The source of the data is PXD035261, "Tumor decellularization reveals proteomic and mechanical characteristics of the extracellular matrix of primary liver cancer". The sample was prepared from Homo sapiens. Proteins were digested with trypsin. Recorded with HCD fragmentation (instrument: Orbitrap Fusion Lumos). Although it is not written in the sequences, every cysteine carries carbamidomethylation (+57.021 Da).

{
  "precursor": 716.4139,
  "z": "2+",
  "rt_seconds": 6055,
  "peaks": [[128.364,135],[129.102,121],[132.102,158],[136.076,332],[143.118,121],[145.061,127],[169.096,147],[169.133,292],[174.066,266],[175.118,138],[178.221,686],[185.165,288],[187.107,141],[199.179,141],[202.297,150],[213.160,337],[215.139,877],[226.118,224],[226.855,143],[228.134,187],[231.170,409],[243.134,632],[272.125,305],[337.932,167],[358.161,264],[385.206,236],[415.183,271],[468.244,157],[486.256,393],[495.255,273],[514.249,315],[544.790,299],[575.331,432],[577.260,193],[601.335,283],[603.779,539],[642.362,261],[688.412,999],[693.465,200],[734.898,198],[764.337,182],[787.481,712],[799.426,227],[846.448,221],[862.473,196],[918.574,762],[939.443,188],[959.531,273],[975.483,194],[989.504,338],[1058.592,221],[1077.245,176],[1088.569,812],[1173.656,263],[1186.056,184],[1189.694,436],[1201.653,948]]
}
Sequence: IEDGVPQHLVLVL, probability 99%
Modifications: none; Precursor mass error: -0.0 ppm; Share of listed intensity explained: 56%; Taxon: Homo sapiens; Measured neutral mass: 1430.813 Da; Cleavage: one end was not made by the enzyme; Order not fixed by the main ion series: I1-E2, P6-Q7, H8-L9
Identified fragments: {"132.102": "y1", "231.170": "y2", "693.465": "y6", "918.574": "y8", "1189.694": "y11", "243.134": "b2", "358.161": "b3", "415.183": "b4", "514.249": "b5", "989.504": "b9", "495.255": "b9++", "1088.569": "b10", "544.790": "b10++", "1201.653": "b11", "601.335": "b11++", "213.160": "y2-H2O", "215.139": "a2", "486.256": "a5", "1173.656": "a11", "226.118": "PQ internal", "272.125": "DGV internal", "575.331": "PQHLV internal", "688.412": "PQHLVL internal"}